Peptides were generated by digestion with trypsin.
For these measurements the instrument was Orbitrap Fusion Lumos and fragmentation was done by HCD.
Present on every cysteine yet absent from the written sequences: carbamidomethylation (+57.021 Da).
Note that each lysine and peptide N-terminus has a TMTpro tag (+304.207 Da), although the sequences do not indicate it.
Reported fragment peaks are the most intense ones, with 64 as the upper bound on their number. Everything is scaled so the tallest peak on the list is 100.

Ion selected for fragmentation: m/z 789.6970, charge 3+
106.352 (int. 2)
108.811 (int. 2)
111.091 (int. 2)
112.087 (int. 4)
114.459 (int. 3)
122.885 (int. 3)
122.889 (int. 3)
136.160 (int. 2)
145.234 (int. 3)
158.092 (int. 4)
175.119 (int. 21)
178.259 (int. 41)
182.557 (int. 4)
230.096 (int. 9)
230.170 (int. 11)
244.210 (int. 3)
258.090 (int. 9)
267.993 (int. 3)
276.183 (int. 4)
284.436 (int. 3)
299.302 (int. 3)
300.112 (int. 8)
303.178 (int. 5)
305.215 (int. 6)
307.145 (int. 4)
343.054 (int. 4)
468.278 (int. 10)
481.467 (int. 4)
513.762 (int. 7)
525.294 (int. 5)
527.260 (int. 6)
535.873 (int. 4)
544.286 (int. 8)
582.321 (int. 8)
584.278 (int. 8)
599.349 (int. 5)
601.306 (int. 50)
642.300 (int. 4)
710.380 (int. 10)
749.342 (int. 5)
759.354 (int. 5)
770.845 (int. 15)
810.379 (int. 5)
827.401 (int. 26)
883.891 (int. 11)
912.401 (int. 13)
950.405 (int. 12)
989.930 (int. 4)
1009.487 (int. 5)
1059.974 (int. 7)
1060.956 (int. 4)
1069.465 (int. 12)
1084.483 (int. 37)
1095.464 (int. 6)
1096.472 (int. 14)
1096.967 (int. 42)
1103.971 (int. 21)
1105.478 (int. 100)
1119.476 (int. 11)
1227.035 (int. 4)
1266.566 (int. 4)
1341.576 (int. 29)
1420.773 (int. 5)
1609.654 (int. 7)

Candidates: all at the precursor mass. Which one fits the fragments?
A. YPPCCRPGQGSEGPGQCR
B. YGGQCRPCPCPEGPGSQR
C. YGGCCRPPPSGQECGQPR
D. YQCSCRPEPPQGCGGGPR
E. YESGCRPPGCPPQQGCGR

Choice B (YGGQCRPCPCPEGPGSQR). Matched b and y ions stand at 4 for A, 17 for B, 6 for C, 4 for D and 4 for E.

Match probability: 99%
What each peak is: 601.306 y6 | 1084.483 y10 | 1341.576 y12 | 827.401 y8 | 175.119 y1 | 770.845 b10^2 | 912.401 b13^2 | 950.405 y17^2 | 883.891 b12^2 | 710.380 b4 | 468.278 b1 | 258.090 internal PC | 230.096 internal PC-CO | 584.278 y6-NH3 | 544.286 y5 | 582.321 b3 | 513.762 b6^2 | 305.215 tag ion | 527.260 y5-NH3 | 1009.487 b6-NH3 | 749.342 y13^2 | 810.379 y8-NH3 | 303.178 y2 | 1266.566 b8-NH3 | 642.300 b8^2 | 112.087 imm. R-NH3 | 158.092 y1-NH3